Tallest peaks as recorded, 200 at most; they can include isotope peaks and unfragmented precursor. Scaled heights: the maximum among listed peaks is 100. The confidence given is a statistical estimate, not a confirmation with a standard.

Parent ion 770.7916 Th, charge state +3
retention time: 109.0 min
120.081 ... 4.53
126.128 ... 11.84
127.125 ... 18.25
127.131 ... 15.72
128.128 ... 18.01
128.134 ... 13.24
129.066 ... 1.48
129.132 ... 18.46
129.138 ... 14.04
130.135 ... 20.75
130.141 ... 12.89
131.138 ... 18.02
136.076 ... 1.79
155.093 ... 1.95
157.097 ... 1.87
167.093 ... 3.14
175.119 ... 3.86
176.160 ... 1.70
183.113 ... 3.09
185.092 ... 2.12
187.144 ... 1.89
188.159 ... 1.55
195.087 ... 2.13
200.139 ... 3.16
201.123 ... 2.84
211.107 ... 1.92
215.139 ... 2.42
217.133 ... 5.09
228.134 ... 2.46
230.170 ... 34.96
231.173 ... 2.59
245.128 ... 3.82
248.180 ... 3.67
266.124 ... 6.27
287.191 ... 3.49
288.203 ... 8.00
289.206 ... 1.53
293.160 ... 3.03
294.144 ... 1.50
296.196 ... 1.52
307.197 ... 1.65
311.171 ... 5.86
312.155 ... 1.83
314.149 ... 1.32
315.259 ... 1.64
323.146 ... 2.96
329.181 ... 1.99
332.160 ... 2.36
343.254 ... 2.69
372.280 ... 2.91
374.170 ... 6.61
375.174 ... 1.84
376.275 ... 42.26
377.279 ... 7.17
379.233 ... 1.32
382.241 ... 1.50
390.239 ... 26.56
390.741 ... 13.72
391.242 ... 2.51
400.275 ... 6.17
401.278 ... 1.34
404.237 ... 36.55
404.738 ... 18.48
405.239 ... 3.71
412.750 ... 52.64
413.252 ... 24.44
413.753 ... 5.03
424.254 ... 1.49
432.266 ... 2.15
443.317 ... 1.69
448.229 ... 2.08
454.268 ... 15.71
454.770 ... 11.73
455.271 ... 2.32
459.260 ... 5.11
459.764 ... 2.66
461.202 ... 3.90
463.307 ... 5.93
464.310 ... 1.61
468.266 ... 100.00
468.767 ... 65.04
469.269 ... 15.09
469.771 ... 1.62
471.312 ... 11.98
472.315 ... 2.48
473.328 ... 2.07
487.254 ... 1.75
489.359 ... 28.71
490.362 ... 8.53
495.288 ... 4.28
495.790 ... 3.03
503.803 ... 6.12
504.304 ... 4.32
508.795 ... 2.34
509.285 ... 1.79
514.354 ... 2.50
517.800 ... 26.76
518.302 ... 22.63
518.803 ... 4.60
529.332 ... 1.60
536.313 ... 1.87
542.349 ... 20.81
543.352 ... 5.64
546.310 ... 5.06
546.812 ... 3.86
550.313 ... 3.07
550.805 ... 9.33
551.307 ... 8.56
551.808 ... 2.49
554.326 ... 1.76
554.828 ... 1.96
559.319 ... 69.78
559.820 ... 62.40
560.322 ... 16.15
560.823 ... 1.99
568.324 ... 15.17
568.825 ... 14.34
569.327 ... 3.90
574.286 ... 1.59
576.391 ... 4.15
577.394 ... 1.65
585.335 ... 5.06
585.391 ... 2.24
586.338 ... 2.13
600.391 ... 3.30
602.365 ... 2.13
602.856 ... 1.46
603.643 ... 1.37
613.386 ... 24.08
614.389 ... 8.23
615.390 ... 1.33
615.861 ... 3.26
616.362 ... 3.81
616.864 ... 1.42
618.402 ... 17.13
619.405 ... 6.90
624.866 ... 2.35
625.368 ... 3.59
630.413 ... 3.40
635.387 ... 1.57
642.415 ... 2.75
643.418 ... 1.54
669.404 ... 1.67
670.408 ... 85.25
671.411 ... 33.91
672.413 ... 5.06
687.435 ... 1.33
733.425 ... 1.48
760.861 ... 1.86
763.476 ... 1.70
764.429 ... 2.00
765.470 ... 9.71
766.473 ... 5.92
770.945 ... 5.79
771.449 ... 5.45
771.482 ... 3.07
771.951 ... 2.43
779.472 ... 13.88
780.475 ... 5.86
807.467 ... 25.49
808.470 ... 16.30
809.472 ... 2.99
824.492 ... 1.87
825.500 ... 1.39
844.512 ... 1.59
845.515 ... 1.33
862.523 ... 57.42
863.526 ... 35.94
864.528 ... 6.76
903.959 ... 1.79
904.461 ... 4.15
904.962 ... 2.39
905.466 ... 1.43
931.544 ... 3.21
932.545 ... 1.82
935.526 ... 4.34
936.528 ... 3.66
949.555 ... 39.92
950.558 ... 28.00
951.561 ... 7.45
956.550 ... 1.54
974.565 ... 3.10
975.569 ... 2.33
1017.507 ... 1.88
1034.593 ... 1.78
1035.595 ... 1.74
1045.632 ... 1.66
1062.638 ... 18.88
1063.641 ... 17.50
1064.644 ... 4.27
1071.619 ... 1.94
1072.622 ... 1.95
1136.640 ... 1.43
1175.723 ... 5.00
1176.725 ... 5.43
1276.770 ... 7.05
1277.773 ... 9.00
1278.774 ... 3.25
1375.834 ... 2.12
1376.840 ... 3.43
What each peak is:
120.081 → imm F
126.128 → tag reporter
127.125 → tag reporter
127.131 → tag reporter
128.128 → tag reporter
128.134 → tag reporter
129.066 → int(AG)
129.132 → tag reporter
129.138 → tag reporter
130.135 → tag reporter
130.141 → tag reporter
131.138 → tag reporter
157.097 → int(SP-28)
167.093 → int(GH-28)
183.113 → int(VT-18)
185.092 → int(SP)
187.144 → int(TI-28)
195.087 → int(GH)
200.139 → int(QV-28)
201.123 → int(VT)
215.139 → int(TI)
217.133 → int(PF-28)
228.134 → int(QV)
230.170 → intact tag
231.173 → intact tag iso1
245.128 → int(PF)
266.124 → int(HQ)
287.191 → b1
311.171 → int(QVT-18)
314.149 → int(SPF-18)
323.146 → int(GHQ)
329.181 → int(QVT)
332.160 → int(SPF)
372.280 → a2
374.170 → int(PFE)
375.174 → int(PFE) iso1
376.275 → y1
377.279 → y1 iso1
400.275 → b2
401.278 → b2 iso1
404.237 → b7^2
404.738 → b7^2 iso1
405.239 → b7^2 iso2
443.317 → a3
459.260 → b8-18^2
459.764 → b8-18^2 iso1
461.202 → int(SPFE)
468.266 → b8^2
468.767 → b8^2 iso1
469.269 → b8^2 iso2
469.771 → b8^2 iso3
471.312 → b3
472.315 → b3 iso1
487.254 → int(PFEL)
489.359 → y2
490.362 → y2 iso1
508.795 → b9-18^2
509.285 → b9-17^2
514.354 → a4
517.800 → b9^2
518.302 → b9^2 iso1
518.803 → b9^2 iso2
542.349 → b4
543.352 → b4 iso1
559.319 → b10-18^2
559.820 → b10-18^2 iso1
560.322 → b10-18^2 iso2
560.823 → b10-18^2 iso3
568.324 → b10^2
568.825 → b10^2 iso1
569.327 → b10^2 iso2
585.391 → a5
600.391 → y3-18
613.386 → b5
614.389 → b5 iso1
615.390 → b5 iso2
615.861 → b11-18^2
616.362 → b11-18^2 iso1
616.864 → b11-18^2 iso2
618.402 → y3
619.405 → y3 iso1
624.866 → b11^2
625.368 → b11^2 iso1
642.415 → a6
643.418 → a6 iso1
670.408 → b6
671.411 → b6 iso1
672.413 → b6 iso2
765.470 → y4
766.473 → y4 iso1
779.472 → a7
780.475 → a7 iso1
807.467 → b7
808.470 → b7 iso1
809.472 → b7 iso2
844.512 → y5-18
845.515 → y5-18 iso1
862.523 → y5
863.526 → y5 iso1
864.528 → y5 iso2
931.544 → y6-18
932.545 → y6-18 iso1
935.526 → b8
936.528 → b8 iso1
949.555 → y6
950.558 → y6 iso1
951.561 → y6 iso2
1034.593 → b9
1035.595 → b9 iso1
1062.638 → y7
1063.641 → y7 iso1
1064.644 → y7 iso2
1175.723 → y8
1176.725 → y8 iso1
1276.770 → y9
1277.773 → y9 iso1
1278.774 → y9 iso2
1375.834 → y10
1376.840 → y10 iso1
Best hit: [TMT6plex]-GLAAAGHQVTIISPFELK[TMT6plex] (prob. 99%)
Formula: C101[13C]8H178N24[15N]2O28; Calculated mass: 2309.3513 Da; Explained intensity: 81%; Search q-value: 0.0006; Protein's organism: Drosophila melanogaster; Precursor neutral mass: 2309.353 Da

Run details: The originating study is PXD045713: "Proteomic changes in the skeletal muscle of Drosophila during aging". The sample is from Drosophila melanogaster. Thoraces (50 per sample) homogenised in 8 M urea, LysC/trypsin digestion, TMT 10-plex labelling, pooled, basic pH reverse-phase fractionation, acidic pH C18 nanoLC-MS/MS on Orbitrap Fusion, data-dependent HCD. Conditions of this sample: run type: fraction series; strain: w1118; material: thorax (skeletal muscle), male; mixed conditions: age 1 week and 8 weeks; fraction: 7. Digestion protease: trypsin. Mass spectrometer Orbitrap Fusion, fragmentation HCD.